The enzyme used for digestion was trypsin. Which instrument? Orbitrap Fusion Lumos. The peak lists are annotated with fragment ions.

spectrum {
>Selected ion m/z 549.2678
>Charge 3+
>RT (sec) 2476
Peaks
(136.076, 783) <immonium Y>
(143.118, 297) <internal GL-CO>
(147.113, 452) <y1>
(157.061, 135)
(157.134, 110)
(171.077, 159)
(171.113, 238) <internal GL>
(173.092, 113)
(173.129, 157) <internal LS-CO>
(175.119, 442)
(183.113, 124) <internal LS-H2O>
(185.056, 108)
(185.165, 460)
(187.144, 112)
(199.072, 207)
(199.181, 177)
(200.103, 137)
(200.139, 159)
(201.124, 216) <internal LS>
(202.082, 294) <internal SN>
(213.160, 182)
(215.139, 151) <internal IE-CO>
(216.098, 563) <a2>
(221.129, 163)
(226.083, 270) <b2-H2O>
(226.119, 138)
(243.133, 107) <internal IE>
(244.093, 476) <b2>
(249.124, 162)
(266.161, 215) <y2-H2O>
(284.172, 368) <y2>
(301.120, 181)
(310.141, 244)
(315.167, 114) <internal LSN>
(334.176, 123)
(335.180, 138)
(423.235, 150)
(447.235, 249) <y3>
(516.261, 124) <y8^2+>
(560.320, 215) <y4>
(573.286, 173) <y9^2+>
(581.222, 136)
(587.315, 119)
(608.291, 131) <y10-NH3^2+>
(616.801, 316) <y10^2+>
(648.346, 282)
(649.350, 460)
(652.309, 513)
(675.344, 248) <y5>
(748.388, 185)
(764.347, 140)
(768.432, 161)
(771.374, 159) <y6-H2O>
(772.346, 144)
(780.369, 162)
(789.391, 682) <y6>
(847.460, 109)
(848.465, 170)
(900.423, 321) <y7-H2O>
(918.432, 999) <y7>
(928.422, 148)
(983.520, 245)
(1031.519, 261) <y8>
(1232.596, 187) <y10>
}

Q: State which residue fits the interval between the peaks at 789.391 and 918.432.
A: Peak-to-peak difference 129.041; matches glutamate (E), residue mass 129.043.

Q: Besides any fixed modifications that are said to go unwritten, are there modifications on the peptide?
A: None.

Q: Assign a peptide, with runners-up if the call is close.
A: NEGLSNIENDLYHK (0.99)